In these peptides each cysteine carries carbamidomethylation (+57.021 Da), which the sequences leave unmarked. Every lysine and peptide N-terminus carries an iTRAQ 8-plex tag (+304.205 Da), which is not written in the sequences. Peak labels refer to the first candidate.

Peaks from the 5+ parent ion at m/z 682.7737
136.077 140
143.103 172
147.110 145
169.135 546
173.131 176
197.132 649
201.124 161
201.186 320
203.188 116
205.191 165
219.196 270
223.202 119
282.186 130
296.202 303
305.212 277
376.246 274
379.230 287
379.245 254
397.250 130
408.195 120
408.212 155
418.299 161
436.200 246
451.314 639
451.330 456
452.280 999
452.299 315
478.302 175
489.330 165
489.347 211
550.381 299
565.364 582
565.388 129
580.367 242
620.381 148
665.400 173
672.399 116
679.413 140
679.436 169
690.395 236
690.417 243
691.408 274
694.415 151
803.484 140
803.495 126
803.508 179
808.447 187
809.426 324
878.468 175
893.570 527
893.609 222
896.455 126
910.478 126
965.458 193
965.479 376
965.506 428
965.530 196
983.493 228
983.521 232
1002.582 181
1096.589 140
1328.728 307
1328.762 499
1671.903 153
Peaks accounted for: 451.314 y1, 550.381 y2, 893.570 y5, 1328.762 y9, 1671.903 y12, 452.280 b1, 565.364 b2, 694.415 b3, 809.426 b4, 896.455 b5, 983.493 b6, 1096.589 b7, 878.468 b5-H2O, 965.479 b6-H2O, 305.212 tag ion
Putative peptide: FIEDSSIPVVTVFNNDPSNHPFVVK
Posterior probability: 0.99
PTMs: only the fixed ones; Molecular formula: C143[13C]14H241N37[15N]2O45; Monoisotopic mass: 3408.8179 Da; Share of listed intensity explained: 34%; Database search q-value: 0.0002; From protein: Protein disulfide-isomerase (Ahy_A07g033739, A0A445C9Y8); Stretches of unproven order: P8-F13, N14-D16, P17-H20, P21-V23

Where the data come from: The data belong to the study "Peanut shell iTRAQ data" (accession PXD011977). The biological material was derived from Arachis hypogaea. Sample details: run type: fraction series; material: shell; extract: high-pH reversed-phase peptide fraction; itraq channels: mixed treatment conditions. Enzyme used for proteolysis: trypsin. MS used: TripleTOF 5600.